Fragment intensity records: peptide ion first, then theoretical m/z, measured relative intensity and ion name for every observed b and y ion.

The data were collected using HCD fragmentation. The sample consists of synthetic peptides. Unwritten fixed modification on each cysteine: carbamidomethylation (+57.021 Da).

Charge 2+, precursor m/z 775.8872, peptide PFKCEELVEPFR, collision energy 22
175.119 60 y1
245.128 200 b2
373.223 290 b3
419.240 619 y3
533.254 200 b4
548.283 440 y4
647.351 180 y5
653.827 999 y10^2
662.297 130 b5
727.361 320 y11^2
760.435 220 y6
791.339 160 b6
889.478 160 y7
904.423 130 b7
1003.492 360 b8
1018.520 220 y8
1132.534 400 b9
1178.551 629 y9
1306.646 180 y10
1376.656 60 b11
1453.714 40 y11

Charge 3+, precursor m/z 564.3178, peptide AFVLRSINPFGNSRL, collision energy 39
132.102 40 y1
219.113 430 b2
288.203 20 y2
318.181 120 b3
375.235 60 y3
395.714 140 y7^2
431.265 10 b4
489.278 90 y4
546.299 999 y5
587.366 110 b5
630.844 180 y11^2
674.398 140 b6
687.386 210 y12^2
693.368 490 y6
736.920 400 y13^2
787.482 110 b7
790.421 460 y7
810.454 40 y14^2
901.525 470 b8
904.464 80 y8
1017.548 20 y9
1104.580 50 y10

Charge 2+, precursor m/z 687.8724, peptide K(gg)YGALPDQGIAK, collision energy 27
147.113 80 y1
218.150 110 y2
331.234 10 y3
388.255 50 y4
406.208 240 b2
463.230 70 b3
485.272 190 y10^2
516.314 130 y5
522.759 20 b9^2
534.267 130 b4
566.803 150 y11^2
631.341 140 y6
647.351 360 b5
728.394 779 y7
841.478 270 y8
859.431 30 b7
912.515 120 y9
969.536 999 y10
987.489 20 b8
1044.511 50 b9
1132.600 270 y11
1157.595 70 b10
1228.632 40 b11

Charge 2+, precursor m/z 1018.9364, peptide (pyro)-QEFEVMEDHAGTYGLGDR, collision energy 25
175.119 529 y1
347.167 200 y3
388.150 310 b3
517.193 859 b4
517.273 450 y5
523.754 290 y10^2
581.268 170 y11^2
616.261 929 b5
645.789 170 y12^2
680.336 230 y6
711.309 589 y13^2
760.844 589 y14^2
781.384 170 y7
825.365 140 y15^2
838.405 999 y8
898.899 310 y16^2
909.442 699 y9
1046.501 599 y10
1128.430 490 b9
1161.528 669 y11
1199.467 509 b10
1290.571 500 y12
1357.536 140 b12
1421.611 400 y13
1520.600 110 b13

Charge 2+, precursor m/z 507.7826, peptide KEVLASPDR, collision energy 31
175.119 240 y1
258.145 120 b2
357.213 170 b3
387.199 90 y3
470.297 90 b4
474.231 280 y4
541.334 70 b5
545.268 639 y5
628.366 30 b6
658.352 739 y6
757.420 999 y7
840.446 40 b8
886.463 769 y8

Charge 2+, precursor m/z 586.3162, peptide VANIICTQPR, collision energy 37
171.113 350 b2
175.119 390 y1
272.172 240 y2
285.156 559 b3
398.240 120 b4
400.230 80 y3
501.278 330 y4
661.309 999 y5
774.393 909 y6
887.477 200 y7
1001.520 270 y8
1072.557 90 y9

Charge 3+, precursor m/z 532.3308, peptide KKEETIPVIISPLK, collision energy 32
129.102 110 b2^2
147.113 110 y1
257.197 90 b2
258.145 10 b4^2
260.197 40 y2
308.669 30 b5^2
335.729 30 y6^2
357.250 539 y3
365.211 100 b6^2
386.240 30 b3
413.737 190 b7^2
433.789 999 y8^2
444.282 450 y4
463.271 80 b8^2
515.282 70 b4
519.813 20 b9^2
557.366 360 y5
616.330 150 b5
670.450 729 y6
729.414 370 b6
769.518 220 y7
866.571 450 y8
925.535 80 b8
1038.619 20 b9

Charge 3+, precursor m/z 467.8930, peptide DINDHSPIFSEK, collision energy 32
147.113 330 y1
229.118 200 b2
255.632 30 y4^2
276.155 110 y2
360.700 100 y6^2
363.187 380 y3
472.745 400 y8^2
510.256 719 y4
520.246 20 b9^2
530.259 190 y9^2
563.762 20 b10^2
587.280 999 y10^2
595.247 30 b5
623.340 100 y5
643.822 50 y11^2
682.279 80 b6
720.393 569 y6
779.332 20 b7
807.425 460 y7
892.416 40 b8
944.484 80 y8
1059.510 20 y9

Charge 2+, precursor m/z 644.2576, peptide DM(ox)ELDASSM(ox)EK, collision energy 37
147.113 100 y1
263.070 999 b2
276.155 130 y2
392.112 579 b3
423.191 180 y3
505.196 20 b4
510.223 240 y4
597.255 270 y5
668.292 330 y6
783.319 460 y7
896.403 230 y8
1025.446 150 y9

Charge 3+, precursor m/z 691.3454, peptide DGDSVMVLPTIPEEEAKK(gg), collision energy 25
173.056 70 b2
288.083 170 b3
375.115 140 b4
389.251 20 y2
460.288 30 y3
472.738 909 y7^2
474.183 100 b5
529.280 60 y8^2
589.330 50 y4
605.224 80 b6
628.330 799 y10^2
684.872 370 y11^2
704.292 160 b7
718.373 60 y5
734.406 60 y12^2
799.927 220 y13^2
817.376 160 b8
847.416 80 y6
849.461 60 y14^2
892.977 30 y15^2
914.429 20 b9
944.468 999 y7
1015.477 60 b10
1057.552 40 y8
1128.561 20 b11
1158.600 40 y9
1255.653 370 y10
1368.737 40 y11